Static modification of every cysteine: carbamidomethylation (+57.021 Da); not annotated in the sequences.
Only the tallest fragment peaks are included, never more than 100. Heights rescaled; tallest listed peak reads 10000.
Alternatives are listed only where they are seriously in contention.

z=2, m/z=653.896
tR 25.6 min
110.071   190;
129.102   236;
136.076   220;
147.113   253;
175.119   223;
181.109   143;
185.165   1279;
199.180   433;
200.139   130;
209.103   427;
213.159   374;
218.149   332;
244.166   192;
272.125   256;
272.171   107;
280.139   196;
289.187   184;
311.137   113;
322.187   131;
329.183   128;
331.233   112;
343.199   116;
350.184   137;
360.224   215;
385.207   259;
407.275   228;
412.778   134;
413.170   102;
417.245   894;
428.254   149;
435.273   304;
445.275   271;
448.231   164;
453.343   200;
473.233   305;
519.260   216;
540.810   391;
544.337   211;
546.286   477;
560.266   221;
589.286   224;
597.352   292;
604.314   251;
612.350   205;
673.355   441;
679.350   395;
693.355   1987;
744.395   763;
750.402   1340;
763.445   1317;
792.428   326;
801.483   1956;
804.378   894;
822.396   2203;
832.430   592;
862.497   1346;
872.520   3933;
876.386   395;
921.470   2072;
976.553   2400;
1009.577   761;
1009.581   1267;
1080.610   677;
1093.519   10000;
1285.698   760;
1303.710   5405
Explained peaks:
872.520  y9
976.553  b10
801.483  y8
763.445  b8
1009.577  y10
1080.610  y11
199.180  a2
540.810  y11++
218.149  y2
435.273  b4
597.352  y12++
445.275  y4
147.113  y1
129.102  y1-H2O
407.275  a4
544.337  y5
280.139  int AHA
110.071  imm. H
428.254  y4-NH3
322.187  int IAH
200.139  y2-H2O
329.183  int AGSL
331.233  y3
Putative peptide: LIAHAGSLVNLAK, 0.99
PTMs: none
Intensity explained: 28%
Bond coverage: 10 of 12
Source protein: Nop domain-containing protein (CHLRE_10g441400v5, A0A2K3DAI9)
Location: 297-309
Taxon: Chlamydomonas reinhardtii
Neutral mass: 1305.777 Da

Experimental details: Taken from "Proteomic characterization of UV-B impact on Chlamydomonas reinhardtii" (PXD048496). The sample comes from Chlamydomonas reinhardtii. Recorded for this sample: material: cells, membrane-enriched pellet; treatment: UV-B; time: 16 h; medium: High Salt Medium. Protease for the digest: trypsin. Acquisition instrument: Q Exactive HF.